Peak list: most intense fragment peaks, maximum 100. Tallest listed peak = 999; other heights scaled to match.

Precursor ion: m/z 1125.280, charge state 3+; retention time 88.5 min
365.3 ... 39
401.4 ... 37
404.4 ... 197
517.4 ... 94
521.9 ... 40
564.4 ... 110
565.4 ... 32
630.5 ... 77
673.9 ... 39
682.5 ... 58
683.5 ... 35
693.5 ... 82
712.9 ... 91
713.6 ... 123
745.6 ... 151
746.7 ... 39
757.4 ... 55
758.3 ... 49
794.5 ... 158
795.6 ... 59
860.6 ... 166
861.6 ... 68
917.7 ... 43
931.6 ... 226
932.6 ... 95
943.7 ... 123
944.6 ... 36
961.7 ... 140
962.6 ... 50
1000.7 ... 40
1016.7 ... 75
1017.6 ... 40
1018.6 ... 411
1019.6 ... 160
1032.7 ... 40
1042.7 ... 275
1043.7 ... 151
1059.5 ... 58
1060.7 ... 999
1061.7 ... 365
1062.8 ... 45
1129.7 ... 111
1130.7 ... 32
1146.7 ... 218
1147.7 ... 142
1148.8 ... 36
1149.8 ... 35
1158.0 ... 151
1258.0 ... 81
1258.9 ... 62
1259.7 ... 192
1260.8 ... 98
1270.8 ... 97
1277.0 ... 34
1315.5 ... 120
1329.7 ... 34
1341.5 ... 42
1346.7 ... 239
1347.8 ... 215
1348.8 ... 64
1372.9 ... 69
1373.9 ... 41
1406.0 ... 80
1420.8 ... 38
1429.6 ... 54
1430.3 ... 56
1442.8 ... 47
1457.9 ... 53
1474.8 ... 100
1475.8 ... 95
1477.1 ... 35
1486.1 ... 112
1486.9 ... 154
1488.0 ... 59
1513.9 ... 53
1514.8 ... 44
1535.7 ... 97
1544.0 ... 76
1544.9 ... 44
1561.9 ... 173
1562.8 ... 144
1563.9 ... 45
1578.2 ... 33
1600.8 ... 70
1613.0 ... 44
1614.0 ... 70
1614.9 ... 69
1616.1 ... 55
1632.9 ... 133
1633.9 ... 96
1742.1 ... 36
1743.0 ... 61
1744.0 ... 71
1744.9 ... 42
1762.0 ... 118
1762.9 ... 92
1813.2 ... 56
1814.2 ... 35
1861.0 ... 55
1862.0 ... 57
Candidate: [iTRAQ8plex]-VLLDDTVPLTAAVEASQSLQSHTEYIIR (firm)
Formula: C142[13C]7H245N38[15N]O49
Share of listed intensity explained: 79%
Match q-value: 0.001
Measured neutral mass: 3372.818 Da
What each peak is: 1060.7 b7 | 1018.6 y8 | 1061.7 b7+i | 1042.7 b7-H2O | 1346.7 y11 | 931.6 y7 | 1146.7 y9 | 1347.8 y11+i | 404.4 b1 | 1259.7 y10 | 1561.9 y13 | 860.6 b5 | 1019.6 y8+i | 794.5 y6 | 745.6 b4 | 1158.0 y21^2 | 1043.7 b7-H2O+i | 1562.8 y13+i | 1147.7 y9+i | 961.7 b6 | 1632.9 y14 | 943.7 b6-H2O | 1315.5 y24^2 | 1762.0 y15 | 1486.1 y27^2 | 1129.7 y9-NH3 | 564.4 y4 | 1474.8 y12 | 1260.8 y10+i | 1270.8 b9 | 1633.9 y14+i | 1475.8 y12+i | 932.6 y7+i | 517.4 b2 | 1762.9 y15+i | 693.5 y5 | 1258.0 y23^2 | 1406.0 b24^2 | 630.5 b3 | 1544.0 b26^2 | 1372.9 y25^2 | 861.6 b5+i | 795.6 y6+i | 1862.0 y16+i | 1813.2 b15 | 1861.0 y16 | 1457.9 y12-NH3 | 1513.9 b12 | 962.6 b6+i | 1442.8 b11 | 1514.8 b12+i | 1613.0 b13 | 1341.5 b23^2 | 1000.7 y8-H2O | 1032.7 a7 | 673.9 y11^2 | 746.7 b4+i | 401.4 y3 | 1742.1 b14 | 944.6 b6-H2O+i | 1814.2 b15+i | 565.4 y4+i | 1130.7 y9-NH3+i

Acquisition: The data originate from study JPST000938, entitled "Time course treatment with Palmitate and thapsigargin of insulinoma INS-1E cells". Organism(s): Rattus rattus. Sample details: material: INS-1E insulinoma cells; strain: INS-1E. Cleaved with trypsin. Instrument: LTQ Orbitrap Velos; fragmentation: CID. Low-resolution MS/MS; allow 0.5 m/z on fragment masses.